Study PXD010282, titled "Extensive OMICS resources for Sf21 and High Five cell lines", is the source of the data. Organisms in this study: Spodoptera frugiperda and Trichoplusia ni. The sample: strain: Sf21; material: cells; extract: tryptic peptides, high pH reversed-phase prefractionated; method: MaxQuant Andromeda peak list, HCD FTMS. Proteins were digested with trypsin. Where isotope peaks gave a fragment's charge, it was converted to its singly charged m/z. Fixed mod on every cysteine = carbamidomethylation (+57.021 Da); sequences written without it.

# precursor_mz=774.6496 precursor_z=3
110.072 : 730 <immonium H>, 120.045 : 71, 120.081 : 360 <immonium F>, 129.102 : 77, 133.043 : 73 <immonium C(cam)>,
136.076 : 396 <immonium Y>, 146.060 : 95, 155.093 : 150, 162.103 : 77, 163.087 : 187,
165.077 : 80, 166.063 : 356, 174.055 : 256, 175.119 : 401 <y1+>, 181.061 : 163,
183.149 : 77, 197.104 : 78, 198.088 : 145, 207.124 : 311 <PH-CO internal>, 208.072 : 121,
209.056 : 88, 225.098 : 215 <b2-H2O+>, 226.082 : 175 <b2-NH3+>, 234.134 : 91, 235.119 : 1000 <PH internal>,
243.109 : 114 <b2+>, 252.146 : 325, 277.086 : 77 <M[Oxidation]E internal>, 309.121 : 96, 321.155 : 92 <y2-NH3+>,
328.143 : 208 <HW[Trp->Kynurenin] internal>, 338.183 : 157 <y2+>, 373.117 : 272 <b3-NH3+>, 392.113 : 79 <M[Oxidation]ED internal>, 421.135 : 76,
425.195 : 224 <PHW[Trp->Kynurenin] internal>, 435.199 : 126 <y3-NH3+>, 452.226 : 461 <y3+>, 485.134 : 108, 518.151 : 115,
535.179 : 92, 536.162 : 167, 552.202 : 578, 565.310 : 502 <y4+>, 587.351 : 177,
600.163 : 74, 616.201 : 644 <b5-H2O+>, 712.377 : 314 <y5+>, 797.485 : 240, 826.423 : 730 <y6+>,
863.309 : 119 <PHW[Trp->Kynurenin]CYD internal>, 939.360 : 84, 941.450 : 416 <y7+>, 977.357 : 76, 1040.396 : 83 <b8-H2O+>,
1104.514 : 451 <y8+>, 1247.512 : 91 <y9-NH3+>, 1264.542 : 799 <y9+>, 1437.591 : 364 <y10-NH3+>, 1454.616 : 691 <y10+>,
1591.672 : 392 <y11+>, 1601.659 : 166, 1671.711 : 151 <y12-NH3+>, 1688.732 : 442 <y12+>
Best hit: QNM[Oxidation]EDPHW[Trp->Kynurenin]CYDNFINYR
Conf.: 90%
Formula: C100H136N28O33S2 | Monoisotopic mass: 2320.9266 Da | Share of listed intensity explained: 72% | Bonds covered: 13 of 16 | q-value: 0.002